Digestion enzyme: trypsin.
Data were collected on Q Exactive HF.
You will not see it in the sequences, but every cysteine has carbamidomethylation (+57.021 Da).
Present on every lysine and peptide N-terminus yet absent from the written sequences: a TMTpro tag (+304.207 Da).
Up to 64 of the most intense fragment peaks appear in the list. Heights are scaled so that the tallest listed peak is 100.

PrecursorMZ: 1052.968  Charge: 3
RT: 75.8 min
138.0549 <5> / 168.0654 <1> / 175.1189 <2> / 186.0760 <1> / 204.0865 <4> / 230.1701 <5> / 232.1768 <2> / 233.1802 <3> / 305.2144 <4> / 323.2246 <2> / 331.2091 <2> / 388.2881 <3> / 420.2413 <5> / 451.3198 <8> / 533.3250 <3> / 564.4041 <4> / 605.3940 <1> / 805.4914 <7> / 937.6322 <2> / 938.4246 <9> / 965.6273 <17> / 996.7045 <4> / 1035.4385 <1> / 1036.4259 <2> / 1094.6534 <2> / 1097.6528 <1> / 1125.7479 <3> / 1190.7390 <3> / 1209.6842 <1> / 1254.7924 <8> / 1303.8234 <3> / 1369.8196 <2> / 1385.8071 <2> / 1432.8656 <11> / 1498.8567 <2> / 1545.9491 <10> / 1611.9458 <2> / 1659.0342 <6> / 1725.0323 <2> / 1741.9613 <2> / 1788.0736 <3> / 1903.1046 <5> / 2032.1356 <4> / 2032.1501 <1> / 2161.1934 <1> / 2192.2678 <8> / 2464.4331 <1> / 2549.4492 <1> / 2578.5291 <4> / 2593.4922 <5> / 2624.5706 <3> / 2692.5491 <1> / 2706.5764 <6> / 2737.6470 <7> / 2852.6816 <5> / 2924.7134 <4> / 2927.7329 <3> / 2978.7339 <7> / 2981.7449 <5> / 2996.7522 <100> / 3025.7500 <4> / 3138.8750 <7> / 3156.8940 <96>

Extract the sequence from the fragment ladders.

Precursor (3+) at m/z 1052.968: neutral mass 3155.882 Da.

Starting from water plus a proton (19.018), the y series reads from the C-terminus:
y1 451.3198: +432.3020 = K(+304.21)
y2 564.4041: +113.0843 = L/I
y3 996.7045: +432.3004 = K(+304.21)
y4 1125.7479: +129.0434 = E
y5 1254.7924: +129.0445 = E
y6 1369.8196: +115.0272 = D
y7 1498.8567: +129.0371 = E
y8 1611.9458: +113.0891 = L/I
y9 1725.0323: +113.0865 = L/I
y? 2192.2678: +467.2355 = a gap of unknown composition
y? 2624.5706: +432.3028 = K(+304.21)
y? 2737.6470: +113.0764 = L/I
How far from the last y ion to MH+? 419.24 = D with the terminal +304.21

Take a proton (1.007) as the start and read the b series from the N-terminus:
b1 420.2413: +419.2340 = D with the terminal +304.21
b2 533.3250: +113.0837 = L/I
b3 965.6273: +432.3023 = K(+304.21)
b5 1190.7390: +225.1117 = a gap, perhaps P + Q
b6 1303.8234: +113.0844 = L/I
b7 1432.8656: +129.0422 = E
b8 1545.9491: +113.0835 = L/I
b9 1659.0342: +113.0851 = L/I
b10 1788.0736: +129.0394 = E
b11 1903.1046: +115.0310 = D
b12 2032.1501: +129.0455 = E
b13 2161.1934: +129.0433 = E
b14 2593.4922: +432.2988 = K(+304.21)
b15 2706.5764: +113.0842 = L/I
Taking water and the last b ion from MH+ leaves 432.30 = K(+304.21)

These steps get as far as DLK<gap 225.1117>LELLEDEEKLK, leaving the gaps open. Read L as L or I.

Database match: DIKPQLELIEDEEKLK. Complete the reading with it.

Gap 225.1117 -> PQ (225.111)
Peptide mass: 3155.880 Da (calculated).

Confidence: 99%
Fragment ions: 3156.8940 = precursor | 965.6273 = b3 | 1432.8656 = b7 | 1545.9491 = b8 | 1254.7924 = y5 | 451.3198 = y1 | 2192.2678 = y13 | 2737.6470 = y15 | 2706.5764 = b15 | 1659.0342 = b9 | 2593.4922 = b14 | 420.2413 = b1 | 1903.1046 = b11 | 305.2144 = cleaved tag | 996.7045 = y3 | 564.4041 = y2 | 1303.8234 = b6 | 1788.0736 = b10 | 1190.7390 = b5 | 1125.7479 = y4 | 2624.5706 = y14 | 533.3250 = b2 | 1611.9458 = y8 | 1369.8196 = y6 | 937.6322 = a3 | 1498.8567 = y7 | 1725.0323 = y9 | 2032.1501 = b12 | 2161.1934 = b13